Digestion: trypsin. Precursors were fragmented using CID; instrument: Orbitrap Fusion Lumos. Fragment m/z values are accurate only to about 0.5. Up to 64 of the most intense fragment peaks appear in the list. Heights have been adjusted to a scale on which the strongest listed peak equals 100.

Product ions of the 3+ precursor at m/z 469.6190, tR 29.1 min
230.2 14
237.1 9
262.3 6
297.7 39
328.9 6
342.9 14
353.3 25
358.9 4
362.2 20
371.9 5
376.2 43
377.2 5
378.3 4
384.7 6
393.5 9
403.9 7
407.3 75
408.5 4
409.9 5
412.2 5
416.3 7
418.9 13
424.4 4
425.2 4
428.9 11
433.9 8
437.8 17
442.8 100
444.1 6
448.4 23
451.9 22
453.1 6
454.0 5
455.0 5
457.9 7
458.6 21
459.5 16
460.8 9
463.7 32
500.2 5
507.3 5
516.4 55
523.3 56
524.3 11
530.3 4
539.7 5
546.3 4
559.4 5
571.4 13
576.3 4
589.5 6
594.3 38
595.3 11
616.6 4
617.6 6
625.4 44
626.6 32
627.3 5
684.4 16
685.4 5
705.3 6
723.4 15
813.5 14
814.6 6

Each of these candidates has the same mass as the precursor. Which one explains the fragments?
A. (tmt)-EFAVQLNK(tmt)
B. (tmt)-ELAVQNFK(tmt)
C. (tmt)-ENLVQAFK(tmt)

Pick C, (tmt)-ENLVQAFK(tmt).

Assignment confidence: 99%
Fragment annotation: b6²⁺ 442.8, b5²⁺ 407.3, y2 523.3, b7²⁺ 516.4, y1 376.2, y3²⁺ 297.7, y3 594.3, parent-H2O³⁺ 463.7, y4²⁺ 362.2, b5 813.5, y3 M+1 595.3, y2 M+1 524.3, b6-H2O²⁺ 433.9, b5 M+1 814.6, y1 M+1 377.2